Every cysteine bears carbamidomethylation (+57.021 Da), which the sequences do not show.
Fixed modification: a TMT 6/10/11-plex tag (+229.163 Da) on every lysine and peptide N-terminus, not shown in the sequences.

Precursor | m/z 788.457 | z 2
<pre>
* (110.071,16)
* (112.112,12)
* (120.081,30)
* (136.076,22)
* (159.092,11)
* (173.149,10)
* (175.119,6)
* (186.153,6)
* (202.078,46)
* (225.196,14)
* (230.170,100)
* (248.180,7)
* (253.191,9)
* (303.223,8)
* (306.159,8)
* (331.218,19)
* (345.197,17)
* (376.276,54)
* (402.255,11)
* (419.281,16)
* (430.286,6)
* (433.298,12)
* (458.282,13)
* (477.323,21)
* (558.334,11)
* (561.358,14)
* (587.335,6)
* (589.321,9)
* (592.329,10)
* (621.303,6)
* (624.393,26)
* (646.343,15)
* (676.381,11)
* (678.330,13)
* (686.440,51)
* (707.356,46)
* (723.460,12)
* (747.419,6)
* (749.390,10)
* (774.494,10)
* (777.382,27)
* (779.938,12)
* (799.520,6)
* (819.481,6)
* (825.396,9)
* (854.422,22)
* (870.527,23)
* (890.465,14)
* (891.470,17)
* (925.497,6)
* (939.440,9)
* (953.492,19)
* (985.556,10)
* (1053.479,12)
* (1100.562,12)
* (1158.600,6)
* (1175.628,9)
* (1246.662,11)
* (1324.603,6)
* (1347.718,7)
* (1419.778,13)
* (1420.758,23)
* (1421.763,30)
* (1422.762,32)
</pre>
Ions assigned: 376.276 y1 +K | 433.298 y2 +G | 686.440 y5 +PGV | 799.520 y6 +I | 345.197 b1 +D | 458.282 b2 +L | 589.321 b3 +M | 646.343 b4 +G | 777.382 b5 +M | 890.465 b6 +I | 430.286 a2 | 749.390 a5 | 779.938 precursor-NH3 2+ | 230.170 tag ion
Possible identities:
- DLMGMIPGVGK (99%)
Modifications: only the fixed ones
Theoretical neutral mass: 1574.8930 Da
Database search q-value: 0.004
Stretches of unproven order: P7-V9

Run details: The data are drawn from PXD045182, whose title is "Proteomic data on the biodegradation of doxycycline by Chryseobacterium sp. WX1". Source species: Chryseobacterium sp. P567. Sample details: strain: WX1; material: cells; time: 24 h; medium: doxycycline degradation medium. The peptides come from proteins digested with trypsin. MS2 spectra: HCD, acquired on Orbitrap Exploris 480.